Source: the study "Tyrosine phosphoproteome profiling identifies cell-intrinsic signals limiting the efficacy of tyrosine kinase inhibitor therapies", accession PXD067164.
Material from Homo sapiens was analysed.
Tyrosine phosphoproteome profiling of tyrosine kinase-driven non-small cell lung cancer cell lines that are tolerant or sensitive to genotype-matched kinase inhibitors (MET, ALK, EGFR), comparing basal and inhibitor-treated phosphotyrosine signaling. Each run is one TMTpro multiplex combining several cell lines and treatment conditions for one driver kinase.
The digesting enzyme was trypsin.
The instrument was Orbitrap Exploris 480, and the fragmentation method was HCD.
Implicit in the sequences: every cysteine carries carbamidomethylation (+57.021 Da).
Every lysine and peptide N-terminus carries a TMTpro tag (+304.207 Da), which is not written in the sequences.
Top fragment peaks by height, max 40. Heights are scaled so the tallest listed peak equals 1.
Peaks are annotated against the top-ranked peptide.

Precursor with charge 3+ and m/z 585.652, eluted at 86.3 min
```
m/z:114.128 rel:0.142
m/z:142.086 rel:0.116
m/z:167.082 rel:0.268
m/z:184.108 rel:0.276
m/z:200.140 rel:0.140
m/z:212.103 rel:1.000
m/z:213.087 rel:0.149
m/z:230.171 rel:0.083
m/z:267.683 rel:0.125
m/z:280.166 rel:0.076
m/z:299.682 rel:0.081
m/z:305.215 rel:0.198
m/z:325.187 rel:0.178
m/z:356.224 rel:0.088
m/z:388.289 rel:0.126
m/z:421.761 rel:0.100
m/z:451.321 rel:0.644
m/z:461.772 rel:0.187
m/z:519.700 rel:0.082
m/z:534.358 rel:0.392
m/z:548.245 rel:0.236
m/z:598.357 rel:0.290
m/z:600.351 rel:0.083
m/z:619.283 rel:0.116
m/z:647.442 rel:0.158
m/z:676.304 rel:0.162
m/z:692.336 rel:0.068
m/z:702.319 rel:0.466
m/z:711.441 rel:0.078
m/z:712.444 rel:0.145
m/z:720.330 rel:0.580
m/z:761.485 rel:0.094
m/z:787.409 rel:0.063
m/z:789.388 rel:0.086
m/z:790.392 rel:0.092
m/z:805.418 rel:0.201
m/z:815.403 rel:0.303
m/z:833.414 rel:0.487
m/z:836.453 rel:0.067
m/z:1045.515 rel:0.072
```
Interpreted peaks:
- y(1) +K, 451.321
- y(2) +M[+15.9949], 598.357
- y(2)++, 299.682
- y(3) +I, 711.441
- y(3)++, 356.224
- y(5)++ +PN, 461.772
- b(1) +Y[+79.9663], 548.245
- b(2) +A, 619.283
- b(3) +T, 720.330
- b(4) +L, 833.414
- y(2)-CH4SO, 534.358
- y(2)-CH4SO++, 267.683
- y(3)-CH4SO, 647.442
- y(4)-CH4SO, 761.485
- b(3)-H2O, 702.319
- b(4)-H2O, 815.403
- a(3), 692.336
- a(4), 805.418
- internal PN-CO, 184.108
- internal PN, 212.103
- internal LPN, 325.187
- cleaved tag, 305.215
Putative peptide: Y[+79.9663]ATLPNIM[+15.9949]K
Certainty: 99%
Competing matches: n/a
Mods: phosphorylation on Y1 and oxidation on M8 | Molecular formula: C64[13C]14H130N13[15N]4O23PS | Calculated monoisotopic mass: 1753.9335 Da | Share of listed intensity explained: 75% | Bond coverage: 7 of 8 | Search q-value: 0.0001 | Protein: Electron transfer flavoprotein subunit beta (ETFB, P38117) | Species: Homo sapiens | Order not fixed by the main ion series: P5-N6